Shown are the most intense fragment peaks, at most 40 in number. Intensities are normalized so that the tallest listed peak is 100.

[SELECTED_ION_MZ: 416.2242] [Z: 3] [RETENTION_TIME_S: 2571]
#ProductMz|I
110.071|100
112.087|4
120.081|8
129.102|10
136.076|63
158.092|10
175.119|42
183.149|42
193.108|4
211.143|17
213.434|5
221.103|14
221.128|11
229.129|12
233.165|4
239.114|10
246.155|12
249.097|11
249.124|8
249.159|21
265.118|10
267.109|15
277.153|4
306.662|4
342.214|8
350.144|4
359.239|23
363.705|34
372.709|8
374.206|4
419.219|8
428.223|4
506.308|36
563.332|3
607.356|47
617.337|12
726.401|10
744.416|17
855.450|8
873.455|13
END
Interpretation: PLYEHTFLAR - confident
Mods: none | Calculated monoisotopic mass: 1245.6506 Da | Bonds covered: 8 of 9 | Precursor neutral mass: 1245.651 Da
Peak identities: y1 +R at 175.119, y2 +A at 246.155, y3 +L at 359.239, y4 +F at 506.308, y5 +T at 607.356, y6 +H at 744.416, y6++ at 372.709, y7 +E at 873.455, b2 +PL at 211.143, b3 +Y at 374.206, y1-NH3 at 158.092, y2-NH3 at 229.129, y3-NH3 at 342.214, y6-H2O at 726.401, y6-H2O++ at 363.705, y7-H2O at 855.450, y7-H2O++ at 428.223, a2 at 183.149, int HT-H2O at 221.103, int TF-CO at 221.128, int HT at 239.114, int EH-H2O at 249.097, int TF at 249.124, int LY-CO at 249.159, int EH at 267.109, int LY at 277.153, Imm-H at 110.071, Imm-R-NH3 at 112.087, Imm-F at 120.081, Imm-Y at 136.076

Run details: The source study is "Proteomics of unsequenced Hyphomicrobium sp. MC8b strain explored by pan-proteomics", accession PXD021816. The sample derives from Hyphomicrobium sp. MC8b. Recorded for this sample: strain: MC8b; material: cells; medium: mineral minimal medium; time: exponential phase; genome: PRJEB40967. Enzymatic digestion was performed using trypsin. Mass spectrometer used: Q Exactive HF.